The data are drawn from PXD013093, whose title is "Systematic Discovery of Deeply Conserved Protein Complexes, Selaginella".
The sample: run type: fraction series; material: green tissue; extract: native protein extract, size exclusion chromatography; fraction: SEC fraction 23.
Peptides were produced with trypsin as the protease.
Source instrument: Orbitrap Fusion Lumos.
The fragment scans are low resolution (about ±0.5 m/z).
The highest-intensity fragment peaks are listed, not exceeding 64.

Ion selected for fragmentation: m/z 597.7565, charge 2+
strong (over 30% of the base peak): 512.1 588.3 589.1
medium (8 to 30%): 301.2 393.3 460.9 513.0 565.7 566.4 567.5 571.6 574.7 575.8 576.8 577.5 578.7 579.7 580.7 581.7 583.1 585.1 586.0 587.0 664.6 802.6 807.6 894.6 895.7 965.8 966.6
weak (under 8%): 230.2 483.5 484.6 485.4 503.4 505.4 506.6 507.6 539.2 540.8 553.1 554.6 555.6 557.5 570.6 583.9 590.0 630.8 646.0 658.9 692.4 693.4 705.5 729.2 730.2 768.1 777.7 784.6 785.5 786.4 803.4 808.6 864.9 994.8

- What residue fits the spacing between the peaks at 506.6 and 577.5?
  Gap: 70.9 | Match: alanine (A) | Residue mass: 71.0

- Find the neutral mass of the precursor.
  1193.498 Da, which is the difference m/z − 1.00728 multiplied by 2.

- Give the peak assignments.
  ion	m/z
y3 +AM[Oxidation]R	393.3
y4 +I	506.6
y5 +A	577.5
y7 +DD	807.6
y8 +S	894.6
y9 +A	965.8
y9++	483.5
b2 +ND	230.2
b3 +A	301.2
b5 +SD	503.4
b8 +DAI	802.6
b8-H2O	784.6
p-H2O++	589.1
b8 M+1	803.4
y7 M+1	808.6
y8 M+1	895.7
y9 M+1	966.6

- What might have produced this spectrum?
  * NDASDDAIAM[Oxidation]R [near certain]